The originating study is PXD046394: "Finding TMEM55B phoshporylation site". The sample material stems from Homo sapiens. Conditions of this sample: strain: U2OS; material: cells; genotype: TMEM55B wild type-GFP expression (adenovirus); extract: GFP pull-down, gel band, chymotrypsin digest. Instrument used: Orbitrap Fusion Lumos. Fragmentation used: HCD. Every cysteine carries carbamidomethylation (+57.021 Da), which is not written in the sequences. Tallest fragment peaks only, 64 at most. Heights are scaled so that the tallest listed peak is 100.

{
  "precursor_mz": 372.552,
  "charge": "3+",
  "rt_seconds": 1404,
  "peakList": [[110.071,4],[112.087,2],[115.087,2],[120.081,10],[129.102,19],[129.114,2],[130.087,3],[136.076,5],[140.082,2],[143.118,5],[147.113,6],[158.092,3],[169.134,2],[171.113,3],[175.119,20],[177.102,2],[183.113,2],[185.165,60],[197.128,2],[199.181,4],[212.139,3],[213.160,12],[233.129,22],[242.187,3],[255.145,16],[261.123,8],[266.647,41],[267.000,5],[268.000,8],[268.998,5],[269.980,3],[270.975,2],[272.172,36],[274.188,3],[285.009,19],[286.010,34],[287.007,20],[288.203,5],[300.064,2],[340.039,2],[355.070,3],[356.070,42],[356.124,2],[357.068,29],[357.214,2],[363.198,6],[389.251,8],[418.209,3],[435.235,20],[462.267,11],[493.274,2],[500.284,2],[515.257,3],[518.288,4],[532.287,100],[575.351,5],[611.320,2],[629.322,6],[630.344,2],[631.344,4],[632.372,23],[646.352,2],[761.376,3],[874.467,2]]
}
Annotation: 175.119 y1; 288.203 y2; 389.251 y3; 518.288 y4; 646.352 y5; 761.376 y6; 874.467 y7; 242.187 b2; 158.092 y1-NH3; 500.284 y4-H2O; 629.322 y5-NH3; 493.274 y8-NH3²⁺; 169.134 b3-H2O²⁺; 462.267 b8-H2O²⁺; 112.087 R-NH3 immonium; 129.114 R immonium
Top candidate: IKLDQETLR
Estimated probability: 90%
Molecular formula: C48H86N14O16
Calculated monoisotopic mass: 1114.6346 Da
Matched intensity: 11%
Protein: Ras-related protein Rab-32 (RAB32, Q13637)
Species: Homo sapiens
Order not fixed by the main ion series: I1-K2